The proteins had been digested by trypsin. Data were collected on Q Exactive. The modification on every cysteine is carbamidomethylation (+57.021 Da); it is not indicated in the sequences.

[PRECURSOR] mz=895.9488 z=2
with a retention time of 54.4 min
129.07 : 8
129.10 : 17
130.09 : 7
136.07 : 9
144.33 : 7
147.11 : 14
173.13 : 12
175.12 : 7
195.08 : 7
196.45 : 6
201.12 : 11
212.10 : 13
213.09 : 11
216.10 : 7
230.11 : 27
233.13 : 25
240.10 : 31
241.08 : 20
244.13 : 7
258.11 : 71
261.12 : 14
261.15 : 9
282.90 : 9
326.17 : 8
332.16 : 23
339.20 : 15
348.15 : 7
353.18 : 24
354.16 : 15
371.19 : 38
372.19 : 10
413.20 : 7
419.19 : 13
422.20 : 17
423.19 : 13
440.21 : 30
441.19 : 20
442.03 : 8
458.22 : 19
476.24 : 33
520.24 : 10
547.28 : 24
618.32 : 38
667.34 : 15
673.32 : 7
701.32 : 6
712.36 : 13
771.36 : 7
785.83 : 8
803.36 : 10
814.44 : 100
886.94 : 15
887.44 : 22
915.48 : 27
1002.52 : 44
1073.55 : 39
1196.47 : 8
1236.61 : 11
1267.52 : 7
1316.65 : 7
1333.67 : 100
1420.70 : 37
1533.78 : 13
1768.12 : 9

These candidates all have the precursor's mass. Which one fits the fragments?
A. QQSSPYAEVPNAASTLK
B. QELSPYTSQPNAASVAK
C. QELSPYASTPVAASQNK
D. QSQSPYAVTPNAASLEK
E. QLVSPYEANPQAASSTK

C
For the b and y ions, the match counts are 1 for A, 10 for B, 17 for C, 2 for D and 1 for E.

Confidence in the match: confident
Annotated peaks:
y8: 814.44
y13: 1333.67
b2: 258.11
y10: 1002.52
y11: 1073.55
b3: 371.19
y6: 618.32
y14: 1420.70
y4: 476.24
b2-H2O: 240.10
b4-H2O: 440.21
a2: 230.11
y9: 915.48
int(PY-CO): 233.13
b3-H2O: 353.18
y5: 547.28
int(PYA): 332.16
precursor-NH3++: 887.44
b4-NH3: 441.19
b2-NH3: 241.08
b4: 458.22
y1-H2O: 129.10
b3-NH3: 354.16
precursor-H2O++: 886.94
int(PVAA): 339.20
y13++: 667.34
y1: 147.11
int(PY): 261.12
int(SPYA): 419.19
y15: 1533.78
int(YAST): 423.19
int(LS-CO): 173.13
int(LS): 201.12
y12: 1236.61
y3-NH3: 372.19
int(PYAST): 520.24
y2: 261.15
Imm-Y: 136.07
y13-NH3: 1316.65
b7-H2O: 771.36
y2-NH3: 244.13
int(SQ): 216.10
int(SPY): 348.15
y1-NH3: 130.09
b6-NH3: 701.32